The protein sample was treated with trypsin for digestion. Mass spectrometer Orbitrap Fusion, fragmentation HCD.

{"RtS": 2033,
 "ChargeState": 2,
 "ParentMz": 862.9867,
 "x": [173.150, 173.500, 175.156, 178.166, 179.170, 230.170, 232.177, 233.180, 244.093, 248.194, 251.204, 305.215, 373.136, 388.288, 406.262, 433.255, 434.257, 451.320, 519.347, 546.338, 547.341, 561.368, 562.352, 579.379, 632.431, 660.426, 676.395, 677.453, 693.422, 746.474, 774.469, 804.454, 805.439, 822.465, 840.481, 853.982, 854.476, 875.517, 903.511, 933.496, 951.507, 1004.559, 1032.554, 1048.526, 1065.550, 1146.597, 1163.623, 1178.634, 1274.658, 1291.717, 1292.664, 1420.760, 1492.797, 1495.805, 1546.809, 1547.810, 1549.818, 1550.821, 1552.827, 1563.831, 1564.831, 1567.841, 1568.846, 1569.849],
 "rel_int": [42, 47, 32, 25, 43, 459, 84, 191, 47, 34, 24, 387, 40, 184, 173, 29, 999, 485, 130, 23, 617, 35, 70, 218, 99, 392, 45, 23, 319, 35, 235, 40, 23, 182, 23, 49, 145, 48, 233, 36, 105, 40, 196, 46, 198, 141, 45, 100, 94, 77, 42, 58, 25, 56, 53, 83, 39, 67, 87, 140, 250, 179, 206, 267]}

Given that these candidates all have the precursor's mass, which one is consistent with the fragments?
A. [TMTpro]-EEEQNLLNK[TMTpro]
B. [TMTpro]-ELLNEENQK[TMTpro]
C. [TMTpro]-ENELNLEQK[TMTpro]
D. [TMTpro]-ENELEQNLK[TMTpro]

Option: B; peptide: [TMTpro]-ELLNEENQK[TMTpro]. Matched b and y ions stand at 4 for A, 16 for B, 6 for C and 4 for D.

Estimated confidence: confident
Fragment matches: y1 (451.320) | y2 (579.379) | y3 (693.422) | y4 (822.465) | y5 (951.507) | y6 (1065.550) | y7 (1178.634) | y8 (1291.717) | b1 (434.257) | b2 (547.341) | b3 (660.426) | b4 (774.469) | b5 (903.511) | b6 (1032.554) | b7 (1146.597) | b8 (1274.658) | y2-H2O (561.368) | y2-NH3 (562.352) | y3-NH3 (676.395) | y4-H2O (804.454) | y4-NH3 (805.439) | y5-H2O (933.496) | y6-NH3 (1048.526) | a1 (406.262) | a2 (519.347) | a3 (632.431) | a4 (746.474) | a5 (875.517) | a6 (1004.559) | parent-H2O 2+ (853.982) | parent-NH3 2+ (854.476) | NE internal (244.093) | NEE internal (373.136) | tag ion (305.215)